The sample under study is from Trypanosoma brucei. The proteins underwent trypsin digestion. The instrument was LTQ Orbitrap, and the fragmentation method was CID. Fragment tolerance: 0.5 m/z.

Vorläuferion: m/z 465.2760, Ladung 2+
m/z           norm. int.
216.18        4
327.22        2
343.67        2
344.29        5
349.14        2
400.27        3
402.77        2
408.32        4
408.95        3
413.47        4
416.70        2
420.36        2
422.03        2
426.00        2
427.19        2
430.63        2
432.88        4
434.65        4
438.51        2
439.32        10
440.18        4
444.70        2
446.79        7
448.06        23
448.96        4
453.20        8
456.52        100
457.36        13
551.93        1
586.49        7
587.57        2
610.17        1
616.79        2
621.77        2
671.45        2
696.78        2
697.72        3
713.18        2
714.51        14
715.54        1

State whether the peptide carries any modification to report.
None to report.

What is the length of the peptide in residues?
8 residues in total.

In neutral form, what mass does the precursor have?
Neutral mass = 2 × (m/z − 1.00728) = 928.537 Da.

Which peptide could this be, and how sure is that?
NTQIPTKK (very likely, 95%)

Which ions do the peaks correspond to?
b(2) = 216.18 | b(3)-NH3 = 327.22 | b(3) = 344.29 | y(7) 2+ = 408.32 | b(4)-H2O = 439.32 | b(4)-H2O 13C = 440.18 | precursor-H2O 2+ = 456.52 | y(5) = 586.49 | y(5) 13C = 587.57 | y(6) = 714.51 | y(6) 13C = 715.54

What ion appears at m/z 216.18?
Ion b(2) is the peak at m/z 216.18: the first 2 residues (NT), charge 1+.